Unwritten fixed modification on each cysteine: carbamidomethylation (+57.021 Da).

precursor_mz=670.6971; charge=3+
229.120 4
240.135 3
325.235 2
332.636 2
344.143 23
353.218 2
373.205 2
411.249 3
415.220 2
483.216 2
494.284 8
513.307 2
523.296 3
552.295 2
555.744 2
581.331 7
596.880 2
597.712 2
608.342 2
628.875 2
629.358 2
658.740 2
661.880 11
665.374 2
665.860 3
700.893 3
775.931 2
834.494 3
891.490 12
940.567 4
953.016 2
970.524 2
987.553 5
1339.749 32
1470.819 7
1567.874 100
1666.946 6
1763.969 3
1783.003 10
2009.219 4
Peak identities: y8 987.553 | y8++ 494.284 | y10++ +ID 608.342 | y13 +AAL 1470.819 | y14 +P 1567.874 | y15 +V 1666.946 | y16++ +D 891.490 | b2 +DI 229.120 | b3 +D 344.143 | y8-NH3 970.524 | y14-NH3++ 775.931 | y16-H2O 1763.969 | internal-PAA 240.135 | internal-PAAL 353.218 | internal-PAALID 581.331
Best candidate: DIDVPAALIDSEIDVLRR, strong, 90%
Modifications: none; Chemical formula: C87H148N24O30; Precursor error: -4.9 ppm; Observed mass: 2009.069 Da; Residues the ladder does not order: D1-I2, A6-L8, I9-D10, S11-R18

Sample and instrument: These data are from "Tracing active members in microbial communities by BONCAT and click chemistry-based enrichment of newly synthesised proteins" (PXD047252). The study's record names Saccharomyces cerevisiae and Escherichia coli str. K-12 substr. W3110. Experimental condition: extract: newly synthesised protein eluate (amino acid-blocked streptavidin beads). Digest: trypsin. For these measurements the instrument was Bruker Daltonics timsTOF series.